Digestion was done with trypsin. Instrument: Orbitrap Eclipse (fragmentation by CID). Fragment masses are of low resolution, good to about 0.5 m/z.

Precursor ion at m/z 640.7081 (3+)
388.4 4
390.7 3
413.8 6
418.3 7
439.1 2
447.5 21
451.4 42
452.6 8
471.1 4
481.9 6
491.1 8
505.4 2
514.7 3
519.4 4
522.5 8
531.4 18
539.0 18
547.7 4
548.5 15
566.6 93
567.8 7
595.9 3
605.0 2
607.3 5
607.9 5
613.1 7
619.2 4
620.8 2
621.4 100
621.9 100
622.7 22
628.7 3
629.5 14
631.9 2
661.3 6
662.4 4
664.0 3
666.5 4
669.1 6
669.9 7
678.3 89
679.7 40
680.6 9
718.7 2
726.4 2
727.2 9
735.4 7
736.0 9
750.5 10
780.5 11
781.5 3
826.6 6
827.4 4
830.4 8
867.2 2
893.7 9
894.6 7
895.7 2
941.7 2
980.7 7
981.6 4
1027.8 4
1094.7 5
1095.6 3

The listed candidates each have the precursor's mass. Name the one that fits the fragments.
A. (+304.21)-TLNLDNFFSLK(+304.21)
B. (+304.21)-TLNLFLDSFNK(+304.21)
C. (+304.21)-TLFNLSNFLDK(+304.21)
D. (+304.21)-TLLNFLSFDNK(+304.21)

The peptide is (+304.21)-TLFNLSNFLDK(+304.21) (C).

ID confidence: 0.99
Peak annotations: 451.4 is y(1) | 566.6 is y(2) | 679.7 is y(3) | 826.6 is y(4) | 471.1 is y(5)(2+) | 1027.8 is y(6) | 519.4 is b(2) | 666.5 is b(3) | 780.5 is b(4) | 893.7 is b(5) | 447.5 is b(5)(2+) | 980.7 is b(6) | 1094.7 is b(7) | 621.4 is b(8)(2+) | 678.3 is b(9)(2+) | 539.0 is b(7)-H2O(2+) | 452.6 is y(1) iso1 | 567.8 is y(2) iso1 | 680.6 is y(3) iso1 | 781.5 is b(4) iso1 | 981.6 is b(6) iso1 | 1095.6 is b(7) iso1